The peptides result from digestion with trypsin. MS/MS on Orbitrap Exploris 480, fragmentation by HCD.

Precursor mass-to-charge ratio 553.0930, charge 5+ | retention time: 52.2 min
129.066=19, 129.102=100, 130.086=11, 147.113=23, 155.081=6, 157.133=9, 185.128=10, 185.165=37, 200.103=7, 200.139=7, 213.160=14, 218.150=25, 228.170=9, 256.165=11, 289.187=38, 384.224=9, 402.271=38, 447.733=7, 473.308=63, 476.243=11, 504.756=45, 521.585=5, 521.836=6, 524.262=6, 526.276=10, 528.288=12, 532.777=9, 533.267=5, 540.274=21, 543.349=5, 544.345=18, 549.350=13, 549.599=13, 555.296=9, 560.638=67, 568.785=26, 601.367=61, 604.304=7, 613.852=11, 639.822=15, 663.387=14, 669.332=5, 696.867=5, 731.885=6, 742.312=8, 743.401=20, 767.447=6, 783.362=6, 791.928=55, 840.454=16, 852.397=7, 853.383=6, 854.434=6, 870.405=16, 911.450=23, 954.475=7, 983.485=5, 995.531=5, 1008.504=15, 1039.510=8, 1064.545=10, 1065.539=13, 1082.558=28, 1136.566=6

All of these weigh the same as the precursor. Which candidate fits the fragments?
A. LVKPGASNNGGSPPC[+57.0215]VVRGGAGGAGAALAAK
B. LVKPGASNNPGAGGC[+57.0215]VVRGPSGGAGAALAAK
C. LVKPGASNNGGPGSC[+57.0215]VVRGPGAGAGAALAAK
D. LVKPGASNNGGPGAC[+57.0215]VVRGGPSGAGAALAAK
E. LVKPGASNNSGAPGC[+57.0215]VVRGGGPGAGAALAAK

Choice A, LVKPGASNNGGSPPC[+57.0215]VVRGGAGGAGAALAAK. For the b and y ions, the match counts are 19 for A, 10 for B, 11 for C, 11 for D and 10 for E.

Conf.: 90%
Explained peaks: y1 147.113, y2 218.150, y3 289.187, y4 402.271, y5 473.308, y6 544.345, y7 601.367, y15(2+) 613.852, y16(2+) 663.387, y17(2+) 743.401, y18(2+) 791.928, y18(3+) 528.288, y19(2+) 840.454, y19(3+) 560.638, b2 213.160, b8 767.447, b8(2+) 384.224, b11 995.531, b12 1082.558, y1-H2O 129.102, y1-NH3 130.086, y2-H2O 200.139, b12-H2O 1064.545, b12-NH3 1065.539, b12-H2O(2+) 532.777, b12-NH3(2+) 533.267, b22-NH3(2+) 1008.504, b26-NH3(2+) 1136.566, a2 185.165, GA internal 129.066, PG internal 155.081, AL-CO internal 157.133, AL internal 185.128, AGA internal 200.103, VK internal 228.170, AAL internal 256.165